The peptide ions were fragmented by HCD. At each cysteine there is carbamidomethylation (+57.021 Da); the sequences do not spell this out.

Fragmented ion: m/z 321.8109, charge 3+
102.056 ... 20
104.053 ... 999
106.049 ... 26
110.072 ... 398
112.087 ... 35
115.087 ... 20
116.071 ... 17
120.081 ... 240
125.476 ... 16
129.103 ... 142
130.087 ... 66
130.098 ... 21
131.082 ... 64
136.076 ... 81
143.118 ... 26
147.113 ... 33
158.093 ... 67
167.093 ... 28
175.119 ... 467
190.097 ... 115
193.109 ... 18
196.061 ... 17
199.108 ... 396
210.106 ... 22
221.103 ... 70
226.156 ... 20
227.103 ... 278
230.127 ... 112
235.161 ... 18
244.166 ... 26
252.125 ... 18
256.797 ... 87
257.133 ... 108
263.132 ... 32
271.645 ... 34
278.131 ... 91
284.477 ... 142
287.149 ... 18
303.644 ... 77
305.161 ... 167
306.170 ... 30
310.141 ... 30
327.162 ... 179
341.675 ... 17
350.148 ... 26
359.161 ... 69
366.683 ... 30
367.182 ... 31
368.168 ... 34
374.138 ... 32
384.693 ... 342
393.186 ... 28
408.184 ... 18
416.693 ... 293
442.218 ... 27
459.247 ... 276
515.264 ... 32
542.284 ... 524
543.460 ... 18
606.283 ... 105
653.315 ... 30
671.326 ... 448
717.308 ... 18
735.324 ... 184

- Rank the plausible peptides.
  MPEM[Oxidation]HFR
Chance of being right: 99%

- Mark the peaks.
  - immonium M, 104.053
- y4-64, 542.284
- y1, 175.119
- y5-64, 671.326
- immonium H, 110.072
- int PE-28, 199.108
- y6-64^2, 384.693
- y6^2, 416.693
- int PE, 227.103
- y3, 459.247
- immonium F, 120.081
- y5, 735.324
- y2-17, 305.161
- y3^2, 230.127
- y4, 606.283
- y6^3, 278.131
- y4^2, 303.644
- y5-18^2, 359.161
- y1-17, 158.093
- immonium R-17, 112.087
- y4-64^2, 271.645
- y5^2, 368.168
- int PEM[Oxidation], 374.138
- y3-17, 442.218
- immonium E, 102.056
- y5-18, 717.308
- y6-17^2, 408.184